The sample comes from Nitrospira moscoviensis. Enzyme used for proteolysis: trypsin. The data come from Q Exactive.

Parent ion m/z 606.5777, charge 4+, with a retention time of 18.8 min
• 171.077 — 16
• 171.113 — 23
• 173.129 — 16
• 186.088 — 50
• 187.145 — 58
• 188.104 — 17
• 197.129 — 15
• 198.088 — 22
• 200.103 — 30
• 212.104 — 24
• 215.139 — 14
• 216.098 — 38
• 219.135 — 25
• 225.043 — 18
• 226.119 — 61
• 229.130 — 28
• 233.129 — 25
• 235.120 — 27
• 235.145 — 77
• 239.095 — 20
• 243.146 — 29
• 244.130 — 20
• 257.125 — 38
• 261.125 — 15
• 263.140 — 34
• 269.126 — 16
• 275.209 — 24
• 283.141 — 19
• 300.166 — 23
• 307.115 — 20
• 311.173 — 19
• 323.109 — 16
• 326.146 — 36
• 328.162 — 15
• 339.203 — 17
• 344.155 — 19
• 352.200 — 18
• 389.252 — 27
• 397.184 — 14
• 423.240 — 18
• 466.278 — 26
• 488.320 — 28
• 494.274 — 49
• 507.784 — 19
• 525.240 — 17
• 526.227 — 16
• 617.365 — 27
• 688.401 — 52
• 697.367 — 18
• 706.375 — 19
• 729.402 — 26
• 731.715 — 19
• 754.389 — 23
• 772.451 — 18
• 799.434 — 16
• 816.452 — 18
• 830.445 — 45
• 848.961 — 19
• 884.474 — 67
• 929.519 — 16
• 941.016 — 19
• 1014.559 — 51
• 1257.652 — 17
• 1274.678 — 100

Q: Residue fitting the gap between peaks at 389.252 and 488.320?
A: Gap of 99.068 observed, consistent with residue mass 99.068 for valine (V).

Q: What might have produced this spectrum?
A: AGAGANTIAATIHPYPTQAEVNKK [0.90]

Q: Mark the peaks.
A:
m/z 186.088: GAG internal
m/z 200.103: b3
m/z 226.119: AAT-H2O internal
m/z 229.130: a4
m/z 244.130: AAT internal
m/z 257.125: b4
m/z 275.209: y2
m/z 300.166: a5
m/z 328.162: b5
m/z 344.155: GANT internal
m/z 352.200: TIH internal
m/z 389.252: y3
m/z 423.240: ATIH internal
m/z 488.320: y4
m/z 507.784: y9++
m/z 525.240: b7-H2O
m/z 526.227: b7-NH3
m/z 617.365: y5
m/z 688.401: y6
m/z 697.367: y12-H2O++
m/z 706.375: y12++
m/z 799.434: y7-NH3
m/z 816.452: y7
m/z 848.961: y15++
m/z 884.474: y16++
m/z 941.016: y17++
m/z 1014.559: y9
m/z 1257.652: y11-NH3
m/z 1274.678: y11

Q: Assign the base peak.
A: It is y11 at m/z 1274.678: the last 11 residues (PYPTQAEVNKK), charge 1+.

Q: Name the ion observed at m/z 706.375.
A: The ion y12++ gives the peak at m/z 706.375; it corresponds to the last 12 residues (HPYPTQAEVNKK), charge 2+.